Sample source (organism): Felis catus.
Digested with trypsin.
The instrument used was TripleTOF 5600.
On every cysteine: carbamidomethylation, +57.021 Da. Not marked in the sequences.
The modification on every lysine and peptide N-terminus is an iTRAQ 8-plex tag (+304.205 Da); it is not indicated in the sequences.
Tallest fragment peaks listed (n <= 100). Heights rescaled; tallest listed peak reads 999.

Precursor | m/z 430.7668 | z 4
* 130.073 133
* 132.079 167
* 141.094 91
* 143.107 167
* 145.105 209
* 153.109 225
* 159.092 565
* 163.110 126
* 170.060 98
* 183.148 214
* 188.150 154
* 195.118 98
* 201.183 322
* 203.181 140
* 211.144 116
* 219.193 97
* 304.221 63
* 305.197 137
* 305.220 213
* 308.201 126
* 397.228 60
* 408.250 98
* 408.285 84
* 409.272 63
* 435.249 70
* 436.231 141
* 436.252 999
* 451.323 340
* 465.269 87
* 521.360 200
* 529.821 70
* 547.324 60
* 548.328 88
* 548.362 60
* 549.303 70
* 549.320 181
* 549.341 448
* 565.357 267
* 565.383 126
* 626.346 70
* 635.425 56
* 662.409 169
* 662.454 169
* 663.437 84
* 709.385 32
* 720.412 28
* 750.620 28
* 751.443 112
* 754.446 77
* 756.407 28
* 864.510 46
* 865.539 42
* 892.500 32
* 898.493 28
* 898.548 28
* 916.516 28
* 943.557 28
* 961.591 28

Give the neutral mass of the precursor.
M = (m/z − 1.00728) × 4 = 1719.038 Da.

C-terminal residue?
K = lysine.

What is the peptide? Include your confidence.
MLLPPLWNK
Chance of being right: 99%

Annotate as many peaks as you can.
159.092 imm(W) | 408.250 a1 | 436.252 b1 | 451.323 y1 | 529.821 y6 2+ | 548.328 y2-NH3 | 549.341 b2 | 565.357 y2 | 662.409 b3 | 751.443 y3 | 864.510 y4 | 961.591 y5